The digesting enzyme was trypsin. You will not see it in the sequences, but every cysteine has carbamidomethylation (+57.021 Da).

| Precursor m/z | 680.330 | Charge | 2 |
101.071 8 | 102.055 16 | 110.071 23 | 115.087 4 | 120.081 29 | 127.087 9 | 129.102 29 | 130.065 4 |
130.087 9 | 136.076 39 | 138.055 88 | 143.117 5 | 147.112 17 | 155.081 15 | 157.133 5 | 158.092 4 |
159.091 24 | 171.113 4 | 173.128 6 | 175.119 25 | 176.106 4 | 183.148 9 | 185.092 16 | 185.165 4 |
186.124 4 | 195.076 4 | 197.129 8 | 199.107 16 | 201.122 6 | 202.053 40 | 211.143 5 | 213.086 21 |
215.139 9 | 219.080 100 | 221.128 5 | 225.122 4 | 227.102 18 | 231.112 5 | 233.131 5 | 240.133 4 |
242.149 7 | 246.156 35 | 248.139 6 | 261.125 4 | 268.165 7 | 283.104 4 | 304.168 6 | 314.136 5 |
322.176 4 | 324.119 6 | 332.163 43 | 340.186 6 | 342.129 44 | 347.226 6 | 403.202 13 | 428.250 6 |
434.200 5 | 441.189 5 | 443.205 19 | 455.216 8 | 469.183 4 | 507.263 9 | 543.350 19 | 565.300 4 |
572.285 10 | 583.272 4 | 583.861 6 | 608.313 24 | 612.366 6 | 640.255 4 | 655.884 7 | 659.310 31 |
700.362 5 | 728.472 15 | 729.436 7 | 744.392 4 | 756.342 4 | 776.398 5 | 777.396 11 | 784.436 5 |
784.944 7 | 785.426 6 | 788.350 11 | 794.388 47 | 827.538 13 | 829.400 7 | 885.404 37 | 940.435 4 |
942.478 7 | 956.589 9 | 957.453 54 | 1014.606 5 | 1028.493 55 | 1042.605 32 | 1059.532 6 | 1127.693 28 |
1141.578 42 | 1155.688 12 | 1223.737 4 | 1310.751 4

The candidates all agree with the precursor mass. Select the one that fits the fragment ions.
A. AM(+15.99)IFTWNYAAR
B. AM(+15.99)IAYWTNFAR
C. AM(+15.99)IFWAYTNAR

The answer is AM(+15.99)IAYWTNFAR, option B.

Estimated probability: 0.99
Ions assigned:
Imm-F 120.081
Imm-Y 136.076
b2-CH4SO 155.081
y1-NH3 158.092
Imm-W 159.091
y1 175.119
b2 219.080
y2 246.156
b3-CH4SO 268.165
a3 304.168
b3 332.163
b4 403.202
internal TNFA 434.200
y4 507.263
y5 608.313
y6 794.388
y7-NH3 940.435
y7 957.453
y8 1028.493
y9 1141.578
Likely interfering peptide: FTSLRPLLGGIPESGGPDAR, 3+, precursor 680.70. Ions: y7 659.310, y8 788.350, y9 885.404, b10 1042.605, b11 1155.688